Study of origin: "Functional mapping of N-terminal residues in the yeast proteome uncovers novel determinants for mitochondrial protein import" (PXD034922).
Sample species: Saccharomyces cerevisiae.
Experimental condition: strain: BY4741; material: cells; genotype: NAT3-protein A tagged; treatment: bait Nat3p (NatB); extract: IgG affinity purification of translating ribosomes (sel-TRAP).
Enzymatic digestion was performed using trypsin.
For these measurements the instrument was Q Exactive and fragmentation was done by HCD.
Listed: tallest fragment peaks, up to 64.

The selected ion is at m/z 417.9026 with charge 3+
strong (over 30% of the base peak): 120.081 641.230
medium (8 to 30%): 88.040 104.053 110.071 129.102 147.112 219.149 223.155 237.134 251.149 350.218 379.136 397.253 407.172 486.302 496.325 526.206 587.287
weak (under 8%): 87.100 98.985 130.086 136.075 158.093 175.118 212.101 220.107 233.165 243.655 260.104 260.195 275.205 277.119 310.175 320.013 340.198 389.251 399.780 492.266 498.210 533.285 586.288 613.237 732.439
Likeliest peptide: MQFIFVPNKK [99%]
Modified residues: none | Mass error: +1.1 ppm | Share of listed intensity explained: 43% | Backbone bonds with an ion: 7 of 9 | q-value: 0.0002 | Protein: DNA polymerase epsilon subunit B (DPB2, P24482) | Taxon: Saccharomyces cerevisiae | Residues whose order the peaks leave open: M1-Q2, F5-V6
Peaks accounted for:
mz,ion
147.112,y1 +K
275.205,y2 +K
389.251,y3 +N
486.302,y4 +P
243.655,y4^2+
732.439,y6 +FV
260.104,b2 +MQ
407.172,b3 +F
129.102,y1-H2O
130.086,y1-NH3
340.198,internal PNK
104.053,immonium M
120.081,immonium F